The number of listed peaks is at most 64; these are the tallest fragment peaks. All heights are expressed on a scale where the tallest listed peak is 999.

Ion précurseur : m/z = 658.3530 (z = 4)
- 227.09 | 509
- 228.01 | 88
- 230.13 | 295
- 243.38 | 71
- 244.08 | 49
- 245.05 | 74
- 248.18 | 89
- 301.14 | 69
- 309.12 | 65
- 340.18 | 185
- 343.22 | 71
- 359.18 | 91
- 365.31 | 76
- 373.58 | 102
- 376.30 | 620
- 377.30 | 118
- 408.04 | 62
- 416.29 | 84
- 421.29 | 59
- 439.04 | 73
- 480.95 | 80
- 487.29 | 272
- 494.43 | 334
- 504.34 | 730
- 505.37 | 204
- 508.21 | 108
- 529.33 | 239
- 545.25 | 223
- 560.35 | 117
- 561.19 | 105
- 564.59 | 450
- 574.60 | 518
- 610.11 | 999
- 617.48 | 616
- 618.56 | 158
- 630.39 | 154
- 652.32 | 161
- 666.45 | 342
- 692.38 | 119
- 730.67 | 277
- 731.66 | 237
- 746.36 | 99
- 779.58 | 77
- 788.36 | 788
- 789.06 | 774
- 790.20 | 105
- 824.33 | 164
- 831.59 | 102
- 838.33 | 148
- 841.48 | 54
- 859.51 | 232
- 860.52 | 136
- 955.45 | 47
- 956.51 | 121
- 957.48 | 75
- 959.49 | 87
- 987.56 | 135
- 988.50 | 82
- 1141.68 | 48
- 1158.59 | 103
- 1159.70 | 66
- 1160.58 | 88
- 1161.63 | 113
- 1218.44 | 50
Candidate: (tmt)-YDHTLQC(cam)AIEDVPEILQK(tmt) (confident)
Elemental formula: C111[13C]8H190N26[15N]2O36S
Calculated monoisotopic mass: 2629.3827 Da
Share of listed intensity explained: 53%
Cleavages seen: 11 of 17
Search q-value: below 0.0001
From protein: Cell adhesion molecule CEACAM18 (Ceacam18, Q9D871)
Location: 200-217
Taxon: Mus musculus
Observed mass: 2629.383 Da
Order not shown by the fragments: Y1-D2, H3-T4, L5-Q6, E10-D11, P13-I15
Labelled peaks:
- 227.09 | 509 [unassigned]
- 228.01 | 88 [unassigned]
- 230.13 | 295 [unassigned]
- 243.38 | 71 [unassigned]
- 244.08 | 49 [unassigned]
- 245.05 | 74 [unassigned]
- 248.18 | 89 [unassigned]
- 301.14 | 69 [unassigned]
- 309.12 | 65 [unassigned]
- 340.18 | 185 [unassigned]
- 343.22 | 71 [unassigned]
- 359.18 | 91 [unassigned]
- 365.31 | 76 [a1]
- 373.58 | 102 [unassigned]
- 376.30 | 620 [y1]
- 377.30 | 118 [y1 iso1]
- 408.04 | 62 [unassigned]
- 416.29 | 84 [unassigned]
- 421.29 | 59 [unassigned]
- 439.04 | 73 [unassigned]
- 480.95 | 80 [unassigned]
- 487.29 | 272 [unassigned]
- 494.43 | 334 [b6++]
- 504.34 | 730 [y2]
- 505.37 | 204 [y2 iso1]
- 508.21 | 108 [b2]
- 529.33 | 239 [unassigned]
- 545.25 | 223 [unassigned]
- 560.35 | 117 [unassigned]
- 561.19 | 105 [unassigned]
- 564.59 | 450 [unassigned]
- 574.60 | 518 [b7++]
- 610.11 | 999 [b8++]
- 617.48 | 616 [y3]
- 618.56 | 158 [y3 iso1]
- 630.39 | 154 [unassigned]
- 652.32 | 161 [unassigned]
- 666.45 | 342 [b9++]
- 692.38 | 119 [unassigned]
- 730.67 | 277 [y4 or b10++]
- 731.66 | 237 [unassigned]
- 746.36 | 99 [b4]
- 779.58 | 77 [b11-H2O++]
- 788.36 | 788 [b11++]
- 789.06 | 774 [unassigned]
- 790.20 | 105 [unassigned]
- 824.33 | 164 [unassigned]
- 831.59 | 102 [unassigned]
- 838.33 | 148 [b12++]
- 841.48 | 54 [unassigned]
- 859.51 | 232 [b5 or y5]
- 860.52 | 136 [unassigned]
- 955.45 | 47 [unassigned]
- 956.51 | 121 [y6]
- 957.48 | 75 [y6 iso1]
- 959.49 | 87 [unassigned]
- 987.56 | 135 [b6]
- 988.50 | 82 [b6 iso1]
- 1141.68 | 48 [unassigned]
- 1158.59 | 103 [unassigned]
- 1159.70 | 66 [unassigned]
- 1160.58 | 88 [unassigned]
- 1161.63 | 113 [unassigned]
- 1218.44 | 50 [unassigned]

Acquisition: Derived from Mus musculus. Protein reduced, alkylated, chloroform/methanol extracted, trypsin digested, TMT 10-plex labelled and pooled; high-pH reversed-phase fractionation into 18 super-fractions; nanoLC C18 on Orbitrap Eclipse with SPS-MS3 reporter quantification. Enzymatic digestion was performed using trypsin. Tandem mass spectra were obtained on Orbitrap Eclipse. Low-resolution MS/MS; allow 0.5 m/z on fragment masses.